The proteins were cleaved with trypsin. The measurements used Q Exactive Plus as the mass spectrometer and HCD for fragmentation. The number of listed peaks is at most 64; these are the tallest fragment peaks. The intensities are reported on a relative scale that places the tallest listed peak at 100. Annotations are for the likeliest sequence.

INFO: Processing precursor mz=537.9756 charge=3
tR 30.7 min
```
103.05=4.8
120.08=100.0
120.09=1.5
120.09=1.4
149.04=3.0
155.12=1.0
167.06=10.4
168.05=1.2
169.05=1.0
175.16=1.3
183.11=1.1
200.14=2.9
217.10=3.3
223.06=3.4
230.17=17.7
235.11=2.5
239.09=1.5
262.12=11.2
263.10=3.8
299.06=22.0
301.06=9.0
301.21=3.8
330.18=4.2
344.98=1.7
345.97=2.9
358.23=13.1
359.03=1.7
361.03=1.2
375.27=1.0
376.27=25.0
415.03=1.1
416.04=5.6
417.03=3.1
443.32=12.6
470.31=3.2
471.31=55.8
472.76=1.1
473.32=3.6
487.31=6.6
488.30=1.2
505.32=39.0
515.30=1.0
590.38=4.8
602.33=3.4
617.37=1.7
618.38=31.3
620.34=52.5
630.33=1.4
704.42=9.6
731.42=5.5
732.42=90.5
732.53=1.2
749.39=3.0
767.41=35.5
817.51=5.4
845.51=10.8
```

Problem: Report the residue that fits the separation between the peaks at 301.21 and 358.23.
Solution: The peaks are 57.02 apart, matching glycine (G) with residue mass 57.02.

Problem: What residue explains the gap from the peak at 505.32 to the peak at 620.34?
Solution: Between the peaks lies a gap of 115.02, matching aspartate (D), for which the residue mass is 115.03.

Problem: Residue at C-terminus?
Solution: That is lysine (K).

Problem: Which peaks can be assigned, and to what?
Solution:
mz,ion
376.27,y1
505.32,y2
620.34,y3
767.41,y4
301.21,b1
358.23,b2
471.31,b3
618.38,b4
732.42,b5
845.51,b6
487.31,y2-H2O
602.33,y3-H2O
443.32,a3
590.38,a4
704.42,a5
817.51,a6
235.11,internal FD-CO
262.12,internal FN
263.10,internal FD
120.08,imm. F
230.17,whole tag

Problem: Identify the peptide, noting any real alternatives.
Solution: (tmt)-AGIFNIFDEK(tmt) 99%

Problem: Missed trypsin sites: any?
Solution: Missed sites: 0.